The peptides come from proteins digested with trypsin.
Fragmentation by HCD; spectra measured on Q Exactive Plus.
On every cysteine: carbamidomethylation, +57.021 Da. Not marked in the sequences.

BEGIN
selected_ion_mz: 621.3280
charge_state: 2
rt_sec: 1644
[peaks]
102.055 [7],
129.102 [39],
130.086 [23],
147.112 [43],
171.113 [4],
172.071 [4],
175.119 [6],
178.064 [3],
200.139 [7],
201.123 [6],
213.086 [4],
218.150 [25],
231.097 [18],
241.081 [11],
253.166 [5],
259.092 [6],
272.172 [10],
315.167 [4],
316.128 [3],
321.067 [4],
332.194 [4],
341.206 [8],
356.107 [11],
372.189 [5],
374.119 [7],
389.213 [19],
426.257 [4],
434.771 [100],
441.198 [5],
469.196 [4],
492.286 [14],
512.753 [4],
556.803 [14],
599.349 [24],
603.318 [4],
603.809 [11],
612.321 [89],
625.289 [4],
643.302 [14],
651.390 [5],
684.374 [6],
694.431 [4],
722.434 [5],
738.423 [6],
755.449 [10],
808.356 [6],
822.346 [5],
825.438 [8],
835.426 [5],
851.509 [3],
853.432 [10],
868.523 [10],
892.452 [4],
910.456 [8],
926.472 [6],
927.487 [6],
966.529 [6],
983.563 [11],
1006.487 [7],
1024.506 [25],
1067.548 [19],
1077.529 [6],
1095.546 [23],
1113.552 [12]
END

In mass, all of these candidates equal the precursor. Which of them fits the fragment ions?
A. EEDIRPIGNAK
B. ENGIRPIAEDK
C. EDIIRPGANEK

Selected: A, EEDIRPIGNAK.

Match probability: 99%
Peaks accounted for:
m/z 102.055: a1+
m/z 129.102: y1-H2O+
m/z 130.086: y1-NH3+
m/z 147.112: y1+
m/z 171.113: internal IG
m/z 172.071: internal GN
m/z 200.139: y2-H2O+
m/z 201.123: y2-NH3+
m/z 218.150: y2+
m/z 231.097: a2+
m/z 241.081: b2-H2O+
m/z 259.092: b2+
m/z 315.167: y3-NH3+
m/z 332.194: y3+
m/z 356.107: b3-H2O+
m/z 372.189: y4-NH3+
m/z 374.119: b3+
m/z 389.213: y4+
m/z 426.257: y8-NH3++
m/z 434.771: y8++
m/z 469.196: b4-H2O+
m/z 492.286: y9++
m/z 512.753: b9++
m/z 556.803: y10++
m/z 599.349: y6+
m/z 612.321: precursor-H2O++
m/z 625.289: b5-H2O+
m/z 643.302: b5+
m/z 738.423: y7-NH3+
m/z 755.449: y7+
m/z 835.426: b7-H2O+
m/z 851.509: y8-NH3+
m/z 853.432: b7+
m/z 868.523: y8+
m/z 892.452: b8-H2O+
m/z 910.456: b8+
m/z 966.529: y9-NH3+
m/z 983.563: y9+
m/z 1006.487: b9-H2O+
m/z 1024.506: b9+
m/z 1067.548: a10+
m/z 1077.529: b10-H2O+
m/z 1095.546: b10+